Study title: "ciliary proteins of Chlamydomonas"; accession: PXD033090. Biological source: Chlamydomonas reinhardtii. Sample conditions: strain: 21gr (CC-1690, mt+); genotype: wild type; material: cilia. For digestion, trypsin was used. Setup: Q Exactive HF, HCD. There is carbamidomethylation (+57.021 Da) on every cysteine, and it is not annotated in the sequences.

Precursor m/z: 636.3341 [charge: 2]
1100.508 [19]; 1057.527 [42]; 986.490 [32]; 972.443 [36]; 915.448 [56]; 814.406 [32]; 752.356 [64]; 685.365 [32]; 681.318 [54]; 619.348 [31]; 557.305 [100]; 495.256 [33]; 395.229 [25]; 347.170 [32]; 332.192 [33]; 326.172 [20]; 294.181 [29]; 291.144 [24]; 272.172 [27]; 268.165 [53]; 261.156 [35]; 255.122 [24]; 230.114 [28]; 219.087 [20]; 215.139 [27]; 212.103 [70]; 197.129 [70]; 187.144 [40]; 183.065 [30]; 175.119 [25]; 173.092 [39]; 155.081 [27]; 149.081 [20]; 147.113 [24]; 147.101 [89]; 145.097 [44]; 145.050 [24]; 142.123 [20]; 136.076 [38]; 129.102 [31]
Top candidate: LTAATEQPSTPR - 0.99
Modifications: none
Mass error: +1.5 ppm
From protein: EF-hand domain-containing protein (CHLRE_02g141700v5, A0A2K3E450)
Position in protein: 412-423
What each peak is: 175.119 (y1); 187.144 (a2); 197.129 (b2-H2O); 215.139 (b2); 268.165 (b3-H2O); 272.172 (y2); 557.305 (y5); 685.365 (y6); 814.406 (y7); 915.448 (y8); 986.490 (y9); 1057.527 (y10)